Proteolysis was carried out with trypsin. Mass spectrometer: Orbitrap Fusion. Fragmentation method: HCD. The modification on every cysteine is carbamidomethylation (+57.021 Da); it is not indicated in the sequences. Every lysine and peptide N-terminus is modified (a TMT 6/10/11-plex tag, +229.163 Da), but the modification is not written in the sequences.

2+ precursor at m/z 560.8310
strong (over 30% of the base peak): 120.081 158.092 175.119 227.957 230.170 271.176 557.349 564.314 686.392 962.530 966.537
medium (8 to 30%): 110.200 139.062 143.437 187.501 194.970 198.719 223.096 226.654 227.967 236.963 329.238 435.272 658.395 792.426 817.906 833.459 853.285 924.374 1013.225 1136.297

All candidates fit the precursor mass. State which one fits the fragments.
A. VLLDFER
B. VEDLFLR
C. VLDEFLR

Best fit: C

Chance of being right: 0.99
Fragment ions: 175.119 = y1, 435.272 = y3, 564.314 = y4, 792.426 = y6, 329.238 = b1, 557.349 = b3, 686.392 = b4, 833.459 = b5, 158.092 = y1-NH3, 271.176 = y2-NH3, 658.395 = a4, 120.081 = imm F, 230.170 = whole tag